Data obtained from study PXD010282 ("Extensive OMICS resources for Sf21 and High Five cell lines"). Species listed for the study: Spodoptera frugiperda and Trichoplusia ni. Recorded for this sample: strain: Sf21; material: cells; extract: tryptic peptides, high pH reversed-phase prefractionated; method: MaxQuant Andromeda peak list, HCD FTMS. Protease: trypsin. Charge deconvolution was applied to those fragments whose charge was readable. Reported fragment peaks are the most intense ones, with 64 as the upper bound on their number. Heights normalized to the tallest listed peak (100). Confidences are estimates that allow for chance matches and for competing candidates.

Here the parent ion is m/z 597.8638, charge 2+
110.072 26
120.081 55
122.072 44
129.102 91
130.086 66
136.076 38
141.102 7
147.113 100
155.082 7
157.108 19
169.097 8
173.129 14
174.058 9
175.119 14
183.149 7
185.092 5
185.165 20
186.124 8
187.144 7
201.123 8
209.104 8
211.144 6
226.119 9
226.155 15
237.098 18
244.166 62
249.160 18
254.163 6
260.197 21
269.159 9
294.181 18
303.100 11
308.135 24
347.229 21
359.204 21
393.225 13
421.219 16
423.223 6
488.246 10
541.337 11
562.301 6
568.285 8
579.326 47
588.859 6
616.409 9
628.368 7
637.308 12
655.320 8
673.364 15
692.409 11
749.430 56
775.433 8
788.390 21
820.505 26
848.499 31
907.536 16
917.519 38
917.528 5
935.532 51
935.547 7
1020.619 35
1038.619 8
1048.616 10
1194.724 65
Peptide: RPPIDLGVSIK
Posterior probability: 99%
PTMs: none; Elemental formula: C54H95N15O15; Calculated mass: 1193.7132 Da; Mass error: -0.1 ppm; Intensity explained: 53%; Bond coverage: 8 of 10; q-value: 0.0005
Fragment matches: 129.102 [y1-H2O], 130.086 [y1-NH3], 147.113 [y1], 254.163 [b2], 260.197 [y2], 347.229 [y3], 423.223 [PPID internal], 562.301 [b5-NH3], 579.326 [b5], 588.859 [parent-H2O(2+)], 616.409 [y6], 692.409 [b6], 749.430 [b7], 820.505 [a8], 848.499 [b8], 907.536 [a9], 917.519 [b9-H2O], 935.532 [b9], 1020.619 [a10], 1038.619 [y10], 1048.616 [b10], 1194.724 [parent]